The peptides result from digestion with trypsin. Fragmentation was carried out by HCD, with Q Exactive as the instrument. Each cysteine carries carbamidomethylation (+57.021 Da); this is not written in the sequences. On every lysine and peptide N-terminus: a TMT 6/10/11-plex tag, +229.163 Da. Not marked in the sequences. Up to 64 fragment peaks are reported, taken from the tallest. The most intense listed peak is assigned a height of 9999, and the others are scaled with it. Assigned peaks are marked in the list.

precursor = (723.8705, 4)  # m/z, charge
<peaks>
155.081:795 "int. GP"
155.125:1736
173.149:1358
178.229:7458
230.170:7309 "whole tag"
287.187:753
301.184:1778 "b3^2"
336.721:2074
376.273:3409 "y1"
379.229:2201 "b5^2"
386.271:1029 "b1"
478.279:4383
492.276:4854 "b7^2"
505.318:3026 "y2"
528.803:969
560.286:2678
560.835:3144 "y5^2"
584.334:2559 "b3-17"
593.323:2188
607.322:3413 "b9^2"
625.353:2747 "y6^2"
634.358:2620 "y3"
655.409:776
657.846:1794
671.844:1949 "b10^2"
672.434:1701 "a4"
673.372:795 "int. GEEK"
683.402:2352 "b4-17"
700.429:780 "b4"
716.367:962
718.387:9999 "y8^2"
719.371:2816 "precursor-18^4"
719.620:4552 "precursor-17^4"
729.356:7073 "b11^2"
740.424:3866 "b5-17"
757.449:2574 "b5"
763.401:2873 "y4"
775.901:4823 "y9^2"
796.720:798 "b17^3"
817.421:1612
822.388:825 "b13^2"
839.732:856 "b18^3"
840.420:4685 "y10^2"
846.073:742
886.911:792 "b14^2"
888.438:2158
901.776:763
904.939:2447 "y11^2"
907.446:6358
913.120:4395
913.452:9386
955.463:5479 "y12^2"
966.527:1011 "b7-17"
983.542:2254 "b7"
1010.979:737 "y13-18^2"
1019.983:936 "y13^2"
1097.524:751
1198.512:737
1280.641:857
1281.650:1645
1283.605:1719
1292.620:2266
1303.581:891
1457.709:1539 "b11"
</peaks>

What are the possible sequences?
- RQSVGPETEEDGEEKEEEK, 99%

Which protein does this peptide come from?
ADP-ribosylation factor like GTPase 9 (Arl9, A0A8I6A3R6), residues 428 to 446.

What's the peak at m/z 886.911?
That peak, m/z 886.911, is b14^2: the first 14 residues (RQSVGPETEEDGEE), charge 2+.

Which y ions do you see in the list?
y1, y2, y3, y4, y5, y6, y8, y9, y10, y11, y12 and y13.